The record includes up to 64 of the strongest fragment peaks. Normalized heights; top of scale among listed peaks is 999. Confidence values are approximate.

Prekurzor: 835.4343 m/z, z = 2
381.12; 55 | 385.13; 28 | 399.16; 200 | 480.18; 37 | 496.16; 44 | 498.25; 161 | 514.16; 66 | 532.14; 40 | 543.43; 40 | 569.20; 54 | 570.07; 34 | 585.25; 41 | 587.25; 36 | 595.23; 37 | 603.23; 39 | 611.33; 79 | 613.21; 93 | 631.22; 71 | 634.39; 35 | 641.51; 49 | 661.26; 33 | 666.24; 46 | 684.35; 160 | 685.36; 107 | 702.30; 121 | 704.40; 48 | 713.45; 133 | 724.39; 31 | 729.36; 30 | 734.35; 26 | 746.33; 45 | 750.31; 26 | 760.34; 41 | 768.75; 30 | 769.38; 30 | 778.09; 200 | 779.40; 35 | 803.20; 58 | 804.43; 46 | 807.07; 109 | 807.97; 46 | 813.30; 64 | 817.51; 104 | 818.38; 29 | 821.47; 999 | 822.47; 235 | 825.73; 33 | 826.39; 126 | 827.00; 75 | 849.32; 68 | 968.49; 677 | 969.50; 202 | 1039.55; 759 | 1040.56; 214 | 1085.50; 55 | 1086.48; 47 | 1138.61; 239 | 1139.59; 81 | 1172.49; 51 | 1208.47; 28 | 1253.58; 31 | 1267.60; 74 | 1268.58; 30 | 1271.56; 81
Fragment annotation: 399.16 (y3 +SHR); 498.25 (y4 +V); 611.33 (y5 +L); 724.39 (y6 +L); 821.47 (y7 +P); 968.49 (y8 +F); 1039.55 (y9 +A); 1138.61 (y10 +V); 1267.60 (y11 +E); 634.39 (y11²⁺); 713.45 (y13²⁺ +GT); 778.09 (y14²⁺ +E); 532.14 (b5); 631.22 (b6 +V); 702.30 (b7 +A); 849.32 (b8 +F); 1172.49 (b11 +PLL); 1271.56 (b12 +V); 381.12 (y3-H2O); 480.18 (y4-H2O); 385.13 (b4-H2O); 514.16 (b5-H2O); 613.21 (b6-H2O); 1253.58 (b12-H2O); 603.23 (a6); 826.39 (precursor-H2O²⁺); 822.47 (y7+i); 969.50 (y8+i); 1040.56 (y9+i); 1139.59 (y10+i); 1268.58 (y11+i)
Ranking:
1. DEGTEVAFPLLVSHR, 0.99
Cleavages seen: 11 of 14; Measured neutral mass: 1668.854 Da

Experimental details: Fragmentation: CID; instrument: Orbitrap Fusion ETD. Fragment m/z values are accurate only to about 0.5. These are synthetic peptides, not a digest.